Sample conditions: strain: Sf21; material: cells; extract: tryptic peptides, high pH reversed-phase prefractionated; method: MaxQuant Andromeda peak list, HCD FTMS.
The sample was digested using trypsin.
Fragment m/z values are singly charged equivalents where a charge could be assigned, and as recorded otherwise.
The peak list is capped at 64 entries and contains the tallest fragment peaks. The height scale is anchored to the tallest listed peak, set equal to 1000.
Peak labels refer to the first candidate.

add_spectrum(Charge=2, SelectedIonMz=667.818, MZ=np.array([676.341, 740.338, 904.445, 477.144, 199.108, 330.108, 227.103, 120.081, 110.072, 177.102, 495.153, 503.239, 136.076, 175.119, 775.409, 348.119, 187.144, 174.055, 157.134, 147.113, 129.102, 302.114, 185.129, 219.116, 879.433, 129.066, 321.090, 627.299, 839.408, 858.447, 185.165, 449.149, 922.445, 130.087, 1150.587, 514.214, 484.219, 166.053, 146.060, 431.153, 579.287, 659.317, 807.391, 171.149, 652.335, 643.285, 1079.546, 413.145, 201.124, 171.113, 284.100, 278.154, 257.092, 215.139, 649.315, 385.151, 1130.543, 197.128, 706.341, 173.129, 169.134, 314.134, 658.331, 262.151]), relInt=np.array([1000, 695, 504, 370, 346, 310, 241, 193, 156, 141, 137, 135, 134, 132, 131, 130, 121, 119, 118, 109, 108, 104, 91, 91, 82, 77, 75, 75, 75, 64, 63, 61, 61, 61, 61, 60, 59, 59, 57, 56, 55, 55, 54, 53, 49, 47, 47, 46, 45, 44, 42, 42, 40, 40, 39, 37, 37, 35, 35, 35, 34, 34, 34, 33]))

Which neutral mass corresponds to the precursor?
1333.621 Da [(m/z − 1.00728) × 2].

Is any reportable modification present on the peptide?
No reportable modification.

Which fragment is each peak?
y1 +K = 147.113, y2 +M = 278.154, y6 = 706.341, y7 +T = 807.391, y8 +P = 904.445, y10 +PE = 1130.543, y1-H2O = 129.102, y1-NH3 = 130.087, a2 = 177.102, immonium F = 120.081

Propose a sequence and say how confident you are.
  GFPEPTDEALMK (0.99)

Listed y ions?
y1, y2, y6, y7, y8 and y10.